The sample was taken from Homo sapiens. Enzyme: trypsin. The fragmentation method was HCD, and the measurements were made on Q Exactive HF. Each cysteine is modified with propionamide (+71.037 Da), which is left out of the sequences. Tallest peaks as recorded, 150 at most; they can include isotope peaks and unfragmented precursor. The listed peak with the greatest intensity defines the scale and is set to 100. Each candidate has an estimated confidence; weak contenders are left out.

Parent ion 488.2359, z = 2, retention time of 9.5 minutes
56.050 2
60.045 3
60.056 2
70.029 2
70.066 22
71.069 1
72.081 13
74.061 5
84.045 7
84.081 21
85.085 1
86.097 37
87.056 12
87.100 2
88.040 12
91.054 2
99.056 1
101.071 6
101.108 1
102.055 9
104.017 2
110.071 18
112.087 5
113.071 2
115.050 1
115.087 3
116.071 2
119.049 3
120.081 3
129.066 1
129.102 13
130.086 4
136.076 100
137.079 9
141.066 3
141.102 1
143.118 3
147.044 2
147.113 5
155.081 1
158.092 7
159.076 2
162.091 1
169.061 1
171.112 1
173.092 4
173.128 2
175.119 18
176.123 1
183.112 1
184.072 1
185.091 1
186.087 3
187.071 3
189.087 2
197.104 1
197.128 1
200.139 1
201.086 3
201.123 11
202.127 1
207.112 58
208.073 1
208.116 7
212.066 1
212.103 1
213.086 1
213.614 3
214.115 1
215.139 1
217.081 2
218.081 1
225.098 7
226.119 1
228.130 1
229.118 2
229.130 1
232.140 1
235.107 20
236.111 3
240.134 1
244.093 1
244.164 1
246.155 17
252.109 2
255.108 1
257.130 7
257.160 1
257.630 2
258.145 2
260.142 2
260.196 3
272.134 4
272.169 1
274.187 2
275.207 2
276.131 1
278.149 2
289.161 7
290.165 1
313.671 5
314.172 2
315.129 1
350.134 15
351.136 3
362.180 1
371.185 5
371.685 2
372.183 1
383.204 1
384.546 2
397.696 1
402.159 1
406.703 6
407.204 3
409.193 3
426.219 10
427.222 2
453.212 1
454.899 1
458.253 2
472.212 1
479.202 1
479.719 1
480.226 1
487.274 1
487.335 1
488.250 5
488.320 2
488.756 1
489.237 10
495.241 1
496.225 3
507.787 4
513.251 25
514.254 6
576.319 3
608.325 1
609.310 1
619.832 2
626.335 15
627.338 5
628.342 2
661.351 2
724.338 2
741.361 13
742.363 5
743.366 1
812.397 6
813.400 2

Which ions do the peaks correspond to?
175.119 = y1 +R; 289.161 = y2 +N; 426.219 = y3 +H; 513.251 = y4 +S; 257.130 = y4(2+); 626.335 = y5 +L; 313.671 = y5(2+); 741.361 = y6 +D; 371.185 = y6(2+); 812.397 = y7 +A; 406.703 = y7(2+); 235.107 = b2 +YA; 350.134 = b3 +D; 158.092 = y1-NH3; 272.134 = y2-NH3; 409.193 = y3-NH3; 495.241 = y4-H2O; 496.225 = y4-NH3; 608.325 = y5-H2O; 609.310 = y5-NH3; 724.338 = y6-NH3; 362.180 = y6-H2O(2+); 397.696 = y7-H2O(2+); 207.112 = a2; 479.719 = precursor-NH3(2+); 159.076 = int. AD-CO; 173.128 = int. LS-CO; 183.112 = int. LS-H2O; 187.071 = int. AD; 197.104 = int. SH-CO; 201.123 = int. LS; 225.098 = int. SH; 229.118 = int. DL; 252.109 = int. HN; 60.045 = immonium S; 86.097 = immonium L/I; 87.056 = immonium N; 88.040 = immonium D; 110.071 = immonium H; 112.087 = immonium R-NH3; 136.076 = immonium Y; 87.100 = immonium L/I isotope; 137.079 = immonium Y isotope; 176.123 = y1 isotope; 202.127 = int. LS isotope; 208.116 = a2 isotope; 236.111 = b2 isotope; 257.630 = y4(2+) isotope; 290.165 = y2 isotope; 314.172 = y5(2+) isotope; 351.136 = b3 isotope; 371.685 = y6(2+) isotope; 407.204 = y7(2+) isotope; 427.222 = y3 isotope; 514.254 = y4 isotope; 627.338 = y5 isotope; 628.342 = y5 2nd isotope; 742.363 = y6 isotope; 743.366 = y6 2nd isotope; 813.400 = y7 isotope

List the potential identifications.
YADLSHNR 0.99

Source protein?
Arginine--tRNA ligase, cytoplasmic (RARS1, P54136), residues 505 to 512.

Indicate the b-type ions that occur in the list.
b2 and b3.

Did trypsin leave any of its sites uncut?
No.